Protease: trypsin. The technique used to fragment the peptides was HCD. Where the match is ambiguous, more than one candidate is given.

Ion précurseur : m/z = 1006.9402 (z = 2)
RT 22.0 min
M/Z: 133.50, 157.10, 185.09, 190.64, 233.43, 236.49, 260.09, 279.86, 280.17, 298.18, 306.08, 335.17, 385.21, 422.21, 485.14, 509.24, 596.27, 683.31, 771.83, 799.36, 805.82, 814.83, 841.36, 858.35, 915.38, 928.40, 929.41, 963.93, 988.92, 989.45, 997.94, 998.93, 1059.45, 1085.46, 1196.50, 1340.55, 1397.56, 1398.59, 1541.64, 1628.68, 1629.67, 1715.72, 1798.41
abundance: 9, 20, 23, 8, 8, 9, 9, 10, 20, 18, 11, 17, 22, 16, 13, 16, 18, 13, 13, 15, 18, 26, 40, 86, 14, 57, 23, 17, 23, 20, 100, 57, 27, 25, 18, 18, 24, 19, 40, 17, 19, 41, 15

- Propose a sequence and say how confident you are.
  SPISSGSGGSHMSGTSSSSGMK
Match probability: 99%

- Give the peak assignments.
  y3+ (335.17); y4+ (422.21); y5+ (509.24); y6+ (596.27); y7+ (683.31); y9+ (841.36); y10+ (928.40); y11+ (1059.45); y12+ (1196.50); y14+ (1340.55); y15+ (1397.56); y17+ (1541.64); y18+ (1628.68); y18++ (814.83); y19+ (1715.72); y19++ (858.35); b2+ (185.09); b3+ (298.18); b4+ (385.21); b12+ (1085.46); y18-H2O++ (805.82); b3-H2O+ (280.17); b10-H2O+ (799.36); a2+ (157.10); prec-H2O++ (997.94); y18+ isotope (1629.67)

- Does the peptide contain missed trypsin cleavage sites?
  No site was missed.

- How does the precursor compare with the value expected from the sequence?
  The computed m/z is 1006.9360; the error is therefore +4.1 ppm.

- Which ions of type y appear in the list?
  y3, y4, y5, y6, y7, y9, y10, y11, y12, y14, y15, y17, y18 and y19.